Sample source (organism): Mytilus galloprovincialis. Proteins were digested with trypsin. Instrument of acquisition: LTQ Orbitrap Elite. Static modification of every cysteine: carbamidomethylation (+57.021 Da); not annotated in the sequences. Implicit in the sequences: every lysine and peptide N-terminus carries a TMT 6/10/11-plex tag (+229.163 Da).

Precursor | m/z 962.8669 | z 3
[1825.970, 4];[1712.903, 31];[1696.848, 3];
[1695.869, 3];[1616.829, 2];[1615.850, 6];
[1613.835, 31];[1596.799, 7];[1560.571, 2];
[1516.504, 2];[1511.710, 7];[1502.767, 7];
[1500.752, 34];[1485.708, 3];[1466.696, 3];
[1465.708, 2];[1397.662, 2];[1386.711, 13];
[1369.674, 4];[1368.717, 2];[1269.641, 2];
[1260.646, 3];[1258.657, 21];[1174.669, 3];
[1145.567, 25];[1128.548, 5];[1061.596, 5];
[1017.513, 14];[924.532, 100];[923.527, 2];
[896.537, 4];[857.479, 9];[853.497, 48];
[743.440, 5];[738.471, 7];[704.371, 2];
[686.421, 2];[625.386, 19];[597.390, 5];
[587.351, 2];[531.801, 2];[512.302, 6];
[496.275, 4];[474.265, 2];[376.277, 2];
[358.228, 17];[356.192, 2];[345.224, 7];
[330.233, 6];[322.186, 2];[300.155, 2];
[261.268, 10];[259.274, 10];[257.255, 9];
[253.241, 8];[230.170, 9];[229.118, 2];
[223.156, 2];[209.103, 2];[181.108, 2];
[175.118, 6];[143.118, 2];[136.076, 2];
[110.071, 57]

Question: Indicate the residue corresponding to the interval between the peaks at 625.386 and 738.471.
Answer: Peak-to-peak difference 113.085; matches leucine or isoleucine (L/I), residue mass 113.084.

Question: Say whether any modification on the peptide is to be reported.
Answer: Modifications to report: none.

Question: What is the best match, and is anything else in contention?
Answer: QPGLIDAHLVLNQLQCNGVLEGIR
ID confidence: 99%

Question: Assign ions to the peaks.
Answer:
* 924.532 = b7
* 110.071 = Imm-H
* 853.497 = b6
* 1500.752 = y13
* 1613.835 = y14
* 1712.903 = y15
* 1145.567 = y10
* 1258.657 = y11
* 625.386 = b4
* 358.228 = b1
* 1017.513 = y9
* 1386.711 = y12
* 230.170 = tag ion
* 857.479 = y8
* 345.224 = y3
* 1596.799 = y14-17
* 738.471 = b5
* 175.118 = y1
* 512.302 = b3
* 330.233 = a1
* 597.390 = a4
* 743.440 = y7
* 1061.596 = b8
* 1128.548 = y10-17
* 496.275 = internal PGLID
* 896.537 = a7
* 1369.674 = y12-17
* 1174.669 = b9
* 1695.869 = y15-17
* 356.192 = internal LNQ
* 587.351 = y5
* 300.155 = internal IDA
* 209.103 = internal AH
* 474.265 = y4
* 181.108 = internal AH-28
* 229.118 = internal ID
* 686.421 = y6
* 322.186 = internal AHL
* 1368.717 = y12-18

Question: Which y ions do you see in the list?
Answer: y1, y3, y4, y5, y6, y7, y8, y9, y10, y11, y12, y13, y14 and y15.

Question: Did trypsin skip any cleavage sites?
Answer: No.

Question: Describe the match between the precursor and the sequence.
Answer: By calculation the m/z is 962.8656, which means an error of +1.4 ppm.